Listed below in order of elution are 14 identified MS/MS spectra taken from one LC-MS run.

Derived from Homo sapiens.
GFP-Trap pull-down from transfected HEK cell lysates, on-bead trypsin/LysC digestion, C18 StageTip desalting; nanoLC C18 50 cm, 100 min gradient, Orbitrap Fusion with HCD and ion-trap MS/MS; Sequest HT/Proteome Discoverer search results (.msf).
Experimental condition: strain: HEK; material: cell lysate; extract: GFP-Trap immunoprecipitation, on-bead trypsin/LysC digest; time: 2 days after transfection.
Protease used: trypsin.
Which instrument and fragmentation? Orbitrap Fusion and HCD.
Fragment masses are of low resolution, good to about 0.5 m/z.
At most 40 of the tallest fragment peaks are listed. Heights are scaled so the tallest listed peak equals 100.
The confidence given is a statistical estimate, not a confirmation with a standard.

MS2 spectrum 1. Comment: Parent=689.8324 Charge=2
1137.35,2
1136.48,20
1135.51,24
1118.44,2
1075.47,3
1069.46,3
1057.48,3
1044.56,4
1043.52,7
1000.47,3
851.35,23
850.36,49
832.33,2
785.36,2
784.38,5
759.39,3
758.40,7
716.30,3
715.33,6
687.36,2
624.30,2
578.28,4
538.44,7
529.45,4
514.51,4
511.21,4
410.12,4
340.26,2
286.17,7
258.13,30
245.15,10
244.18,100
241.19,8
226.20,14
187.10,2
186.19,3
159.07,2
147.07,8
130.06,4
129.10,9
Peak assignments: 147.07 = y1 +K, 850.36 = y8, 1135.51 = y11 +DLG, 244.18 = b2 +SR, 529.45 = b5 +DLG, 758.40 = b7 +TQ, 129.10 = y1-H2O, 186.19 = y2-H2O, 832.33 = y8-H2O, 1118.44 = y11-NH3, 226.20 = b2-H2O, 511.21 = b5-H2O, 759.39 = b7 iso1, 851.35 = y8 iso1, 1136.48 = y11 iso1
Suggested sequence: SRDLGTQQDSSGK 90%
Mods: none | Elemental formula: C53H91N19O24 | Stretches of unproven order: S1-R2, D3-G5, T6-Q7, Q8-G12

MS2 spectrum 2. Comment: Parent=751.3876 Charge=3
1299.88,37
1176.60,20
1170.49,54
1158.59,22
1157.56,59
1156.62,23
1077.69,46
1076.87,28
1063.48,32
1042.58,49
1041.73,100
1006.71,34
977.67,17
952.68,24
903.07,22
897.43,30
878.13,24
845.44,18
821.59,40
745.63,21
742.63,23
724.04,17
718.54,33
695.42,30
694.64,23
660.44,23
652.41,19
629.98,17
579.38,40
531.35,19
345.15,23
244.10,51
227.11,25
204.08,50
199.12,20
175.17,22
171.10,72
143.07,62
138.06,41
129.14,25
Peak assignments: 175.17 = y1 +R, 531.35 = y4 +VKE, 660.44 = y5 +E, 845.44 = y7 +NA, 1063.48 = y9 +CD, 1176.60 = y10 +L, 821.59 = y14²⁺, 878.13 = y15²⁺ +I, 977.67 = y17²⁺ +AQ, 652.41 = y17³⁺, 1041.73 = y19²⁺ +AG, 718.54 = y20³⁺ +A, 171.10 = b2 +VA, 695.42 = b14-H2O²⁺, 143.07 = a2, 1076.87 = y20²⁺ or b11, 745.63 = parent-H2O³⁺
Suggested sequence: VAAGAQIHQSLLCDNAEVKER 90%

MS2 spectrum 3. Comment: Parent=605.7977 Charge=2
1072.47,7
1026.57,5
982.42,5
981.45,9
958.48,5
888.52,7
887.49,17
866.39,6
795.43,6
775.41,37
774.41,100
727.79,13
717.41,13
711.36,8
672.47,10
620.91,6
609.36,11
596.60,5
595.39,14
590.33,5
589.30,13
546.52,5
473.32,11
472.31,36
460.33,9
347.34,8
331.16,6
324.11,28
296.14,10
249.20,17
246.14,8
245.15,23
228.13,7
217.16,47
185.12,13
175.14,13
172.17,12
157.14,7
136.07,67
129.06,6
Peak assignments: 175.14 = y1 +R, 246.14 = y2 +A, 347.34 = y3 +T, 460.33 = y4 +L, 589.30 = y5 +E, 717.41 = y6 +Q, 774.41 = y7 +G, 887.49 = y8 +I, 324.11 = b3 +GCY, 157.14 = y1-H2O, 228.13 = y2-H2O, 296.14 = a3, 136.07 = Y immonium, 590.33 = y5 iso1, 775.41 = y7 iso1, 888.52 = y8 iso1
Suggested sequence: GCYIGQELTAR 90%

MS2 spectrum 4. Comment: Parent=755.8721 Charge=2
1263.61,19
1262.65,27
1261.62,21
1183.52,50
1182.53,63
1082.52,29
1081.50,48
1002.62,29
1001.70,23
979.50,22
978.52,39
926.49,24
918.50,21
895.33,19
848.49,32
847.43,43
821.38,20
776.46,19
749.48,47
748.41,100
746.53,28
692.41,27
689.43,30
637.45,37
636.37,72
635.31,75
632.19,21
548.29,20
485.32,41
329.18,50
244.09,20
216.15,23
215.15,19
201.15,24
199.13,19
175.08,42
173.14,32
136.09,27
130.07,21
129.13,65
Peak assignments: 175.08 = y1 +R, 548.29 = y5, 635.31 = y6 +S, 748.41 = y7 +I, 847.43 = y8 +V, 978.52 = y9 +M, 1081.50 = y10 +C, 1182.53 = y11 +T, 201.15 = b2 +LS, 329.18 = b3 +Q, 215.15 = y2-NH3, 1261.62 = b12-H2O, 1262.65 = b12-NH3, 173.14 = a2, 749.48 = y7 iso1, 979.50 = y9 iso1, 1082.52 = y10 iso1, 1183.52 = y11 iso1, 1263.61 = b12-NH3 iso1
Suggested sequence: LSQTCMVISTNTGR 90%

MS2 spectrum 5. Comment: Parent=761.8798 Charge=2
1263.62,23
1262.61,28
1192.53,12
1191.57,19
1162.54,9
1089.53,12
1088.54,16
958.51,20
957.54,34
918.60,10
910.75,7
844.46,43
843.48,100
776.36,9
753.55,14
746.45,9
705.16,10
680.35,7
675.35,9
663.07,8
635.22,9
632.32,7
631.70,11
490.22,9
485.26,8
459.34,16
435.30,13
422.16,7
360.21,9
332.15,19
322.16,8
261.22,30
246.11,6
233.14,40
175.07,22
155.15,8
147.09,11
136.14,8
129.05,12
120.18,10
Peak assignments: 175.07 = y1 +R, 360.21 = y3 +GK, 459.34 = y4 +V, 675.35 = y6 +TD, 746.45 = y7 +A, 843.48 = y8 +P, 422.16 = y8²⁺, 957.54 = y9 +N, 1088.54 = y10 +M, 1191.57 = y11 +C, 1262.61 = y12 +A, 631.70 = y12²⁺, 261.22 = b2 +LF, 332.15 = b3 +A, 435.30 = b4 +C, 680.35 = b6 +MN, 233.14 = a2, 120.18 = F immonium, 844.46 = y8 iso1, 958.51 = y9 iso1, 1089.53 = y10 iso1, 1192.53 = y11 iso1, 1263.62 = y12 iso1
Suggested sequence: LFACMNPATDVGKR 90%

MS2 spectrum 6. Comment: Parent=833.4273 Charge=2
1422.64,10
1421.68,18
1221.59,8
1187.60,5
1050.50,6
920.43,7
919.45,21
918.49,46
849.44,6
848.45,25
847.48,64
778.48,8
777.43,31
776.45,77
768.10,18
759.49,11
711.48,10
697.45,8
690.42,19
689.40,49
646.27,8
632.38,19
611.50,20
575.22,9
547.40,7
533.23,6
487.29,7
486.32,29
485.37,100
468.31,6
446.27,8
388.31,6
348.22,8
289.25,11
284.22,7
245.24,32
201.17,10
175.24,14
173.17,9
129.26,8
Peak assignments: 175.24 = y1 +R, 201.17 = b2 +IS, 485.37 = b4 +RQ, 776.45 = b6 +QY, 245.24 = y2-NH3, 446.27 = y4-H2O, 646.27 = y11-H2O²⁺, 768.10 = y13-H2O²⁺, 468.31 = b4-NH3, 759.49 = b6-NH3, 173.17 = a2, 486.32 = b4 iso1, 777.43 = b6 iso1
Suggested sequence: ISRQQYQNALMASR 90%
Mods: none | Elemental formula: C69H116N24O22S | Stretches of unproven order: I1-S2, R3-Q4, Q5-Y6, Q7-S13

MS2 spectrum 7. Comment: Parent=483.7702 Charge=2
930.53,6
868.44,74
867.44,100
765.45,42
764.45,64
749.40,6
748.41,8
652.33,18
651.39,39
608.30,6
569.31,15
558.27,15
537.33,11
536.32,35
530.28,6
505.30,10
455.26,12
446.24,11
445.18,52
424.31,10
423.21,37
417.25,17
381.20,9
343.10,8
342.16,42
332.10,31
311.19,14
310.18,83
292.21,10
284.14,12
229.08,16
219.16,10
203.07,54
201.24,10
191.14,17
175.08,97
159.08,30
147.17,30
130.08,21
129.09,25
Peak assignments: 147.17 = y1 +K, 310.18 = y2 +Y, 423.21 = y3 +I, 536.32 = y4 +I, 651.39 = y5 +D, 764.45 = y6 +L, 867.44 = y7 +C, 203.07 = b2 +VC, 129.09 = y1-H2O, 292.21 = y2-H2O, 175.08 = a2, 424.31 = y3 iso1, 537.33 = y4 iso1, 652.33 = y5 iso1
Suggested sequence: VCLDIIYK 90%

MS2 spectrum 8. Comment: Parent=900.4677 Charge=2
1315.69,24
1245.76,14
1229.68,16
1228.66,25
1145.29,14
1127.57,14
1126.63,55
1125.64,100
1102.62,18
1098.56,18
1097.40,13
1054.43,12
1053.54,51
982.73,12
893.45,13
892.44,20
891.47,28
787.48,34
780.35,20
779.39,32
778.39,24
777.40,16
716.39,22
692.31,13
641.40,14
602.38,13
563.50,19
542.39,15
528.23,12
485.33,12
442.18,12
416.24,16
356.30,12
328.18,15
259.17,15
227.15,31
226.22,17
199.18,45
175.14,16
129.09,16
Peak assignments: 175.14 = y1 +R, 416.24 = y3 +QI, 602.38 = y5 +SV, 716.39 = y6 +N, 787.48 = y7 +A, 1125.64 = y10 +PQL, 563.50 = y10²⁺, 1228.66 = y11 +C, 1315.69 = y12 +S, 227.15 = b2 +LI, 356.30 = b3 +E, 485.33 = b4 +E, 778.39 = y14-H2O²⁺, 199.18 = a2, 328.18 = a3, 891.47 = parent-H2O²⁺, 1126.63 = y10 iso1, 1229.68 = y11 iso1
Suggested sequence: LIEESCPQLANSVQIR 90%

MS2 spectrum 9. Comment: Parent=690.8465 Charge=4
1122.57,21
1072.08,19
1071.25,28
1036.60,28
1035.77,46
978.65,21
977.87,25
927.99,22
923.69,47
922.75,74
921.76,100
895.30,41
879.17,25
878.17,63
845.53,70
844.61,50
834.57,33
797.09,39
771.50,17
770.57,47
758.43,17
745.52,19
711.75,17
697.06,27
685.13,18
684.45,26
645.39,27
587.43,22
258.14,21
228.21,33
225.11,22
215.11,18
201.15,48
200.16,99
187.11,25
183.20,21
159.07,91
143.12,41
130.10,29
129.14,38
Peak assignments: 645.39 = y6, 758.43 = y7 +L, 745.52 = y13²⁺, 797.09 = y14²⁺ +C, 711.75 = y19³⁺, 845.53 = y23³⁺, 228.21 = b2 +NL, 258.14 = b5²⁺ +TEG, 129.14 = y1-H2O, 200.16 = a2, 895.30 = y16²⁺ or y8, 159.07 = W immonium
Suggested sequence: NLTEGLKESPVCTSGWYHLAEAQVK 90%

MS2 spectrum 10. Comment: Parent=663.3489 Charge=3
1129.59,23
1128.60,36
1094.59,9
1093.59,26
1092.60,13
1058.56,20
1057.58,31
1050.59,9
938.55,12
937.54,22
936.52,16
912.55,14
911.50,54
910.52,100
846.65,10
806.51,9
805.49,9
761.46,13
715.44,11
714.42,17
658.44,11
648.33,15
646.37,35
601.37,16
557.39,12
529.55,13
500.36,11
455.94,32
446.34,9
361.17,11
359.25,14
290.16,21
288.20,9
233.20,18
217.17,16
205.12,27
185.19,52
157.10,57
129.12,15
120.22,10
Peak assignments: 500.36 = y4, 601.37 = y5 +T, 714.42 = y6 +L, 910.52 = y8 +PV, 455.94 = y8²⁺, 1057.58 = y9 +F, 529.55 = y9²⁺, 1128.60 = y10 +A, 185.19 = b2 +LA, 761.46 = b8, 646.37 = a7, 157.10 = y1-H2O or a2, 120.22 = F immonium, 911.50 = y8 iso1, 1058.56 = y9 iso1, 1129.59 = y10 iso1
Suggested sequence: LALCSADSVAFPVLTHSTR 90%

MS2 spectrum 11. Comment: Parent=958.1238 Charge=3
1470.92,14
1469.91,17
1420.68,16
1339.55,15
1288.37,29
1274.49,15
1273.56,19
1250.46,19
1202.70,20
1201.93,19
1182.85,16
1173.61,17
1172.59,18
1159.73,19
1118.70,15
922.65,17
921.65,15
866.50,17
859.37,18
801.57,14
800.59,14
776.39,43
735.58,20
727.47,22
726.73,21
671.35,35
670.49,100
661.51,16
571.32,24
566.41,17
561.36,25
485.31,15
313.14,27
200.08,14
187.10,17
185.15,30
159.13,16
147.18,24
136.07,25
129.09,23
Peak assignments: 147.18 = y1 +K, 159.13 = y3²⁺ +AV, 561.36 = y5 +PF, 1172.59 = y10, 1273.56 = y11 +T, 1420.68 = y12 +F, 566.41 = b5, 1339.55 = b12, 670.49 = b12²⁺, 485.31 = b13³⁺ +I, 800.59 = b14²⁺ +F, 129.09 = y1-H2O, 187.10 = a2, 661.51 = b12-H2O²⁺ or b6-H2O, 1274.49 = y11 iso1
Suggested sequence: TLDHVLTHGCFDIFTTEEDHPFAVK 90%

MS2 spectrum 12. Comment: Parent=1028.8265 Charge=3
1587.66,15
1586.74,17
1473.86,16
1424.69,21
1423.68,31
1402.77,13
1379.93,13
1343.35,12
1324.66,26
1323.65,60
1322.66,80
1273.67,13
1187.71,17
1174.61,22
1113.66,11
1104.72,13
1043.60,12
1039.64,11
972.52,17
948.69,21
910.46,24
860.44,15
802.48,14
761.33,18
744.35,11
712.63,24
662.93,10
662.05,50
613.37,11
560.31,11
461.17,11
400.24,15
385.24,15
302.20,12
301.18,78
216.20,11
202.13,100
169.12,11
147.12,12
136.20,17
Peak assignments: 147.12 = y1 +K, 910.46 = y8, 1039.64 = y9 +E, 1322.66 = y12 +PGE, 662.05 = y12²⁺, 1423.68 = y13 +T, 712.63 = y13²⁺, 1586.74 = y14 +Y, 948.69 = y17²⁺ +PVL, 1343.35 = y24²⁺, 202.13 = b2 +SN, 301.18 = b3 +V, 400.24 = b4 +V, 761.33 = b7 +DDM, 860.44 = b8 +V, 744.35 = b7-NH3, 613.37 = y11²⁺ or b6-NH3, 136.20 = Y immonium, 1323.65 = y12 iso1, 1424.69 = y13 iso1, 1587.66 = y14 iso1
Suggested sequence: SNVVDDMVQSNPVLYTPGEEPDHCVVIK 90%

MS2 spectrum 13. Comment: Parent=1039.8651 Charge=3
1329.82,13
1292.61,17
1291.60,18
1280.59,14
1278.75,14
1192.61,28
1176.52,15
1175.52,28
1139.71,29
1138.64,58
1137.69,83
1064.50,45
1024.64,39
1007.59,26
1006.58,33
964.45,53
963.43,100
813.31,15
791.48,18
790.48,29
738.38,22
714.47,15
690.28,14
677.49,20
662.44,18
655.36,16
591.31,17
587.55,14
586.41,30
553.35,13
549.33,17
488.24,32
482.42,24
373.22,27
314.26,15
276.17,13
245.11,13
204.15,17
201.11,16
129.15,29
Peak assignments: 204.15 = y2 +GK, 553.35 = y5 +DYA, 738.38 = y7 +GQ, 963.43 = y9 +PQ, 482.42 = y9²⁺, 1064.50 = y10 +T, 1192.61 = y11 +Q, 1291.60 = y12 +V, 677.49 = b6, 790.48 = b7 +L, 1024.64 = b9 +SF, 1137.69 = b10 +L, 813.31 = b14²⁺, 129.15 = y1-H2O, 1175.52 = y11-NH3, 1006.58 = b9-H2O, 791.48 = b7 iso1, 964.45 = y9 iso1, 1007.59 = b9-H2O iso1, 1138.64 = b10 iso1, 1176.52 = y11-NH3 iso1, 1292.61 = y12 iso1
Suggested sequence: LLIEHALSFLPFQDCVVQTPQGQDYAGK 90%

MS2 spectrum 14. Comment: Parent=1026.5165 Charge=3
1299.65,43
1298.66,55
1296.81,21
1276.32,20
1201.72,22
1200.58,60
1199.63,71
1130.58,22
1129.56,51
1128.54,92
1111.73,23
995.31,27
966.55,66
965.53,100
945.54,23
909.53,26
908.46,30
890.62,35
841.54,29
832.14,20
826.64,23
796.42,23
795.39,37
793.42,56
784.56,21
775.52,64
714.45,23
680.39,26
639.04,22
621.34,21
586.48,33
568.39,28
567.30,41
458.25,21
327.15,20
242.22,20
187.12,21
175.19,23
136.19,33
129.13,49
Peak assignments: 175.19 = y1 +R, 567.30 = y4 +YQT, 680.39 = y5 +I, 795.39 = y6 +D, 908.46 = y7 +L, 965.53 = y8 +G, 1128.54 = y9 +Y, 1199.63 = y10 +A, 1298.66 = y11 +V, 458.25 = b4, 621.34 = b5 +Y, 793.42 = b7 +TA, 639.04 = b12²⁺, 784.56 = b15²⁺ +STC, 890.62 = b17²⁺ +LV, 327.15 = b3-H2O, 832.14 = b16-H2O²⁺, 136.19 = Y immonium, 796.42 = y6 iso1, 966.55 = y8 iso1, 1129.56 = y9 iso1, 1200.58 = y10 iso1, 1299.65 = y11 iso1
Suggested sequence: MRGIYTAPSGLESTCLVVAYGLDIYQTR 90%